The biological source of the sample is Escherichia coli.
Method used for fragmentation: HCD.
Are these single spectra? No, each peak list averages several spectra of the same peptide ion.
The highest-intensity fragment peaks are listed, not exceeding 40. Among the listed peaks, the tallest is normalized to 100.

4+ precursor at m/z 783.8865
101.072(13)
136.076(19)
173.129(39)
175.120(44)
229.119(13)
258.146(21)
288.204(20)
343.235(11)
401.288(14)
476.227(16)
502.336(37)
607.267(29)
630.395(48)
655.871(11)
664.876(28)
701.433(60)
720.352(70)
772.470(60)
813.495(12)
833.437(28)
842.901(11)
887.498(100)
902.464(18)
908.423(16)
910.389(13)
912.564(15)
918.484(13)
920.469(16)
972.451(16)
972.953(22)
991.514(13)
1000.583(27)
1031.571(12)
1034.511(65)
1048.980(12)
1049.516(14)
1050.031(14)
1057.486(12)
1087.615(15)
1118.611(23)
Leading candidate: GRFDMIISNPPFHDGMQ[Deamidated]TSLDAAQTLIR (tentative, 50%); GRFDMIISN[Deamidated]PPFHDGMQTSLDAAQTLIR (tentative, 45%)
Source protein: Ribosomal RNA small subunit methyltransferase C (rsmC, P39406)
Labelled peaks for the leading candidate: imm Q = 101.072 | y1 = 175.120 | LD internal = 229.119 | y2 = 288.204 | y3 = 401.288 | b4 = 476.227 | y4 = 502.336 | b5 = 607.267 | y5 = 630.395 | y6 = 701.433 | b6 = 720.352 | y7 = 772.470 | b7 = 833.437 | b15²⁺ = 842.901 | y8 = 887.498 | b8-H2O = 902.464 | b16²⁺ = 908.423 | b8 = 920.469 | b17²⁺ = 972.953 | y9 = 1000.583 | b9 = 1034.511 | y10 = 1087.615